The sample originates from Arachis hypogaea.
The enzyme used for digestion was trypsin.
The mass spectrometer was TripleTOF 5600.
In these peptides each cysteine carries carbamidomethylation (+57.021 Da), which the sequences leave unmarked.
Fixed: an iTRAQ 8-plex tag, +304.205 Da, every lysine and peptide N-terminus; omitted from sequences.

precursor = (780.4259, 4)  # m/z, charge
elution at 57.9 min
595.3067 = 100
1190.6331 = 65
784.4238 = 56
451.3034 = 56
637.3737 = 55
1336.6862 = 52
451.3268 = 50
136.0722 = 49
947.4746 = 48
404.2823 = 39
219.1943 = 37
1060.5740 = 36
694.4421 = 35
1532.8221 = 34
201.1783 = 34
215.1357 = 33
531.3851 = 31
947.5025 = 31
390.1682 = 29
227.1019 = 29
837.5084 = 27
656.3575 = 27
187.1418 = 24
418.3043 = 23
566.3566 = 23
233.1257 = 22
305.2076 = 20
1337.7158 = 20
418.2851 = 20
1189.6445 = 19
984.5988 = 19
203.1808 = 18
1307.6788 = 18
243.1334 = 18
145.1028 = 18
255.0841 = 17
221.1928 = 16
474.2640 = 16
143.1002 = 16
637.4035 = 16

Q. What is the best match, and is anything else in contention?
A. VHDQYLEFITLEDNLFSLADK (very strong)

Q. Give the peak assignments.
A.
| m/z | ion |
|---|---|
| 404.2823 | b1 |
| 451.3268 | y1 |
| 595.3067 | b7++ |
| 637.3737 | y3 |
| 656.3575 | b3 |
| 784.4238 | b4 |
| 837.5084 | y5 |
| 947.5025 | b5 |
| 1060.5740 | b6 |
| 1336.6862 | b8 |
| 1532.8221 | b10-H2O |

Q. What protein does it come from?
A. SEC1 family transport protein SLY1 (Ahy_B03g062164, A0A444ZT86), residues 138 to 158; number of other genes with the same peptide: 1.

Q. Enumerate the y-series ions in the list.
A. y1, y3 and y5.

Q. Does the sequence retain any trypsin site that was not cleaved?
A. Count: 0.